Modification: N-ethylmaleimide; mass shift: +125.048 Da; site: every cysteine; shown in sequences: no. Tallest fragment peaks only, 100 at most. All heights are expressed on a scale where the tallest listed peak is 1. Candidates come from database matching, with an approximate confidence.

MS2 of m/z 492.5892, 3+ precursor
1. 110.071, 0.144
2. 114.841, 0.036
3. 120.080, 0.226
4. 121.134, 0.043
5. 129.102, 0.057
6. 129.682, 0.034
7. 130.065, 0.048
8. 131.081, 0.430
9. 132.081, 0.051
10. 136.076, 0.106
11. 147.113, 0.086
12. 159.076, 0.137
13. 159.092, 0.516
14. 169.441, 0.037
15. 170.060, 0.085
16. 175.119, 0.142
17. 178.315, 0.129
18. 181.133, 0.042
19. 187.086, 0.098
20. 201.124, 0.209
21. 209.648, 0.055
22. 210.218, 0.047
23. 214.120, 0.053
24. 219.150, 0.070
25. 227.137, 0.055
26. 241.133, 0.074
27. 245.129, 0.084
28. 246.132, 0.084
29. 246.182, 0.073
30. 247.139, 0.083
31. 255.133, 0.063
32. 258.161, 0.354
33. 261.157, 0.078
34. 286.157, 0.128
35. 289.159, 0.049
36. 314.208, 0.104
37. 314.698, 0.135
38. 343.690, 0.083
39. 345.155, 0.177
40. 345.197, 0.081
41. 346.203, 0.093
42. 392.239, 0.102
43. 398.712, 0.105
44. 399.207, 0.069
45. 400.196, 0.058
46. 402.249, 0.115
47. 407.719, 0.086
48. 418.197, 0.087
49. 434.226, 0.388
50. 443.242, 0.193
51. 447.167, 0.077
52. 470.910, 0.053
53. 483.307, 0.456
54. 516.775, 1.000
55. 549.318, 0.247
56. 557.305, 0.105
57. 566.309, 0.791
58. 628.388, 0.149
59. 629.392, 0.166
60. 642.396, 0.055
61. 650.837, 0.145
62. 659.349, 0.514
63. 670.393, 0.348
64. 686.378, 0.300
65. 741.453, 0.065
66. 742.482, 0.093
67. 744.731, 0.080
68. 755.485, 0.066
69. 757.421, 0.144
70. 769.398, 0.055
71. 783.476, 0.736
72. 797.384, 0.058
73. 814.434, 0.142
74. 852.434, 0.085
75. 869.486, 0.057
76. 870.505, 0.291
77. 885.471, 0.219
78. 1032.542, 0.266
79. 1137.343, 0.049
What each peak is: 175.12 y1 | 289.16 y2 | 402.25 y3 | 549.32 y4 | 686.38 y5 | 343.69 y5(2+) | 814.43 y6 | 407.72 y6(2+) | 885.47 y7 | 443.24 y7(2+) | 1032.54 y8 | 516.78 y8(2+) | 566.31 y9(2+) | 659.35 y10(2+) | 159.08 b2 | 345.16 b3 | 399.21 y6-NH3(2+) | 650.84 y10-NH3(2+) | 131.08 a2 | 258.16 int. WV-CO | 286.16 int. WV | 110.07 Imm-H | 120.08 Imm-F | 159.09 Imm-W
ID: SAWVFAQHFLNR
Confidence: secure
Calculated mass: 1474.7470 Da | Mass error: -0.8 ppm | Bonds covered: 10 of 11 | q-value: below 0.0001 | Specificity: one end was not made by the enzyme | Order not shown by the fragments: S1-A2

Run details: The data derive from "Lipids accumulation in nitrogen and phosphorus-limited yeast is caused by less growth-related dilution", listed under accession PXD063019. Species in the dataset: Yarrowia lipolytica and Rhodotorula toruloides. Recorded for this sample: strain: IFO0880; material: cells; method: label-free data-dependent acquisition, Orbitrap Fusion Lumos. The proteins had been digested by trypsin. The peptide ions were fragmented by HCD.